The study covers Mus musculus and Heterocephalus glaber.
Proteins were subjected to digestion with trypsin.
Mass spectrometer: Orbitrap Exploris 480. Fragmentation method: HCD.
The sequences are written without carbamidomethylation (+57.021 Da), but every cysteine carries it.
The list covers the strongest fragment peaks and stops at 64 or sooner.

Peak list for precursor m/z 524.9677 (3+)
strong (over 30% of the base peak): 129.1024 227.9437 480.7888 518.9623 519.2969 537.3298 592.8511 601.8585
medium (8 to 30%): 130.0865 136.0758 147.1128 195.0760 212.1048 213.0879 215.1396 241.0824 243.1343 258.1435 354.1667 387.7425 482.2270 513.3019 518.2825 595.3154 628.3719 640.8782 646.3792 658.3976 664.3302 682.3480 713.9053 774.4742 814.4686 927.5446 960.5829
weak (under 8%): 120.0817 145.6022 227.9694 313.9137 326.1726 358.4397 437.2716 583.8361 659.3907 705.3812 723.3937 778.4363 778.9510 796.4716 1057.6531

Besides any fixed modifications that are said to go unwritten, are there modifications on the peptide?
No, nothing to report.

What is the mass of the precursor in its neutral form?
1571.881 Da. Working: subtract the proton mass 1.00728 from the m/z, then multiply by 3.

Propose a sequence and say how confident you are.
1) QELELSVKKELEK (99%)

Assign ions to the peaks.
129.10 y1-H2O | 130.09 y1-NH3 | 147.11 y1 | 215.14 int. EL-CO | 241.08 b2-NH3 | 243.13 int. EL | 258.14 y2-H2O | 354.17 b3-NH3 | 387.74 y6^2+ | 437.27 y7^2+ | 480.79 y8^2+ | 482.23 b4-H2O | 518.28 y4 | 518.96 parent-H2O^3+ | 519.30 parent-NH3^3+ | 537.33 y9^2+ | 583.84 b10-H2O^2+ | 592.85 y10-H2O^2+ | 595.32 b5-H2O | 601.86 y10^2+ | 628.37 y5-H2O | 646.38 y5 | 658.40 y11^2+ | 682.35 b6-H2O | 705.38 b12-NH3^2+ | 713.91 b12^2+ | 774.47 y6 | 960.58 y8